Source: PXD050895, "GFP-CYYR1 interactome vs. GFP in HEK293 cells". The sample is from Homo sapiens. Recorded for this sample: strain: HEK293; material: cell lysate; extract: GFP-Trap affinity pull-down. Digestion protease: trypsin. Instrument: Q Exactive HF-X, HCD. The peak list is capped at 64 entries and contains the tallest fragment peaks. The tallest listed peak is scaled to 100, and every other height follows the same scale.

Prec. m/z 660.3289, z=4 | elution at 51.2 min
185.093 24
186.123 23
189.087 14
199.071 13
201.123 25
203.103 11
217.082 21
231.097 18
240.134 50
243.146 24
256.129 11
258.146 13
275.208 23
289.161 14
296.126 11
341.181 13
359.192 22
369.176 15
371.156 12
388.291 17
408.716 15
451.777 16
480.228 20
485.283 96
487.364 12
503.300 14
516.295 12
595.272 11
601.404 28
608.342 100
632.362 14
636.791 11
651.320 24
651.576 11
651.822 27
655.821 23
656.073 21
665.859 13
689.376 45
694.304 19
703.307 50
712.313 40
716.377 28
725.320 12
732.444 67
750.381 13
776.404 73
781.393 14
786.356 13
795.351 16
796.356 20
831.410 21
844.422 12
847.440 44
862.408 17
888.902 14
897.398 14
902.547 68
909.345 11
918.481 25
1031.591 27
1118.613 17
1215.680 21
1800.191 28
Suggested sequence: EKEKPSYDTETDPSEGLMNVLKK [99%]
Modified residues: none; Monoisotopic mass: 2637.2844 Da; Bond coverage: 14 of 22; Neutral mass: 2637.286 Da; Stretches of unproven order: E1-K2, E3-D8, T9-E10
Fragment assignments:
mz,ion
275.208,y2
388.291,y3
487.364,y4
601.404,y5
732.444,y6
902.547,y8
451.777,y8²⁺
1031.591,y9
516.295,y9²⁺
1118.613,y10
1215.680,y11
608.342,y11²⁺
665.859,y12²⁺
716.377,y13²⁺
831.410,y15²⁺
258.146,b2
712.313,b12²⁺
897.398,b16²⁺
240.134,b2-H2O
369.176,b3-H2O
185.093,b3-H2O²⁺
341.181,b6-H2O²⁺
844.422,b7-H2O
480.228,b8-H2O²⁺
595.272,b10-H2O²⁺
703.307,b12-H2O²⁺
795.351,b14-H2O²⁺
359.192,a3
655.821,parent-H2O⁴⁺
656.073,parent-NH3⁴⁺
189.087,int. DT-CO
199.071,int. DT-H2O
203.103,int. TE-CO
217.082,int. DT
231.097,int. TE
371.156,int. PSEG